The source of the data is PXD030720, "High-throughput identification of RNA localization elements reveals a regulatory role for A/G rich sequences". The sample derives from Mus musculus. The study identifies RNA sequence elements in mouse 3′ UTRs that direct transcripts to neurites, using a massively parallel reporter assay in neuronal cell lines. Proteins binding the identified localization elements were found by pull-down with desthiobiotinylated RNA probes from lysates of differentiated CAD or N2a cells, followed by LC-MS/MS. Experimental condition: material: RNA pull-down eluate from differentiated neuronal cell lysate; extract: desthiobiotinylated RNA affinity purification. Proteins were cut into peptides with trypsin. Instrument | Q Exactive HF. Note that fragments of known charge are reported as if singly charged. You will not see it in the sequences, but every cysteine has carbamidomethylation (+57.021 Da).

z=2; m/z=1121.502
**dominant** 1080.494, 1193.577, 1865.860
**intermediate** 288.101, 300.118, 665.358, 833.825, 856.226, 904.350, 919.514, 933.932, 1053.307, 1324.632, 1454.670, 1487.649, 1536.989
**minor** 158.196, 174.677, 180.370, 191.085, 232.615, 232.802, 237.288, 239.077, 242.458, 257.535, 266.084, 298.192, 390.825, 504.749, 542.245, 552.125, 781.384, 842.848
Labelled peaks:
665.358 y5
1080.494 y9
1193.577 y10 +I
1324.632 y11 +M
1865.860 y16
288.101 b3-H2O
191.085 a2
300.118 internal PSD
542.245 internal PSDLE
Candidates:
* SMSAPSDLEMIGNEDLEFTR, strong, 90%
Formula: C93H148N24O36S2
Intensity explained: 56%
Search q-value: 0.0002
Protein's organism: Mus musculus
Order taken from the database: S1-A4, P5-E9, G12-D15, L16-R20